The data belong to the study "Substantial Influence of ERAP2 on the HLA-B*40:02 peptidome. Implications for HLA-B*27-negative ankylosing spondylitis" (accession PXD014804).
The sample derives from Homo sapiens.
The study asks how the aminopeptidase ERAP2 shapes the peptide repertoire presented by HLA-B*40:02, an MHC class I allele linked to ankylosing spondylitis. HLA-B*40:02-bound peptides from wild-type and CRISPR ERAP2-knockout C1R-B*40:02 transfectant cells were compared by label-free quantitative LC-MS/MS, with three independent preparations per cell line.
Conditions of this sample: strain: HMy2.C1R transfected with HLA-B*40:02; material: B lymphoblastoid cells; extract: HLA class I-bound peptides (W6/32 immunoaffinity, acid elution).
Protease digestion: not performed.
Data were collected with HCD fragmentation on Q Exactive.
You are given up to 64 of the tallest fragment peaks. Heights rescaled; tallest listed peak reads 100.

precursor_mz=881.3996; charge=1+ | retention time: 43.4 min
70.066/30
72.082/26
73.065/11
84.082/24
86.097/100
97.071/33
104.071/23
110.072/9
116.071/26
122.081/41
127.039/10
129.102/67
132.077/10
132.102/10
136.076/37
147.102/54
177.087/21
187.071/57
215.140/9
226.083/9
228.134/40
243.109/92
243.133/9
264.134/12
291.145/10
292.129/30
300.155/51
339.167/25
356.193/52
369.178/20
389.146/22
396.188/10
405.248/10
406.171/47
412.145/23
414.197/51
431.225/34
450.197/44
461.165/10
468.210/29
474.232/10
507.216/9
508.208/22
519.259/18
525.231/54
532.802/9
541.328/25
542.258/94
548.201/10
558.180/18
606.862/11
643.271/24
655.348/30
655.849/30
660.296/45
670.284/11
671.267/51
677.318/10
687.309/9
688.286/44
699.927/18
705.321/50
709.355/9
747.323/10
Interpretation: GELNQYSA [99%]
Calculated monoisotopic mass: 880.3927 Da | Precursor mass error: -0.4 ppm | Cleavages seen: 5 of 7 | Protein match: Eukaryotic translation initiation factor 3 subunit I (EIF3I, Q13347) | Protein positions: 168-175 | Species: Homo sapiens | Residues whose order the peaks leave open: G1-E2, S7-A8
Peaks accounted for: imm L/I 86.097; imm Y 136.076; y2 177.087; b2 187.071; b3 300.155; int(LNQ) 356.193; b4-H2O 396.188; int(NQY) 406.171; b4 414.197; y4-H2O 450.197; y4 468.210; int(LNQY) 519.259; b5-NH3 525.231; b5 542.258; b6-H2O 687.309; b6 705.321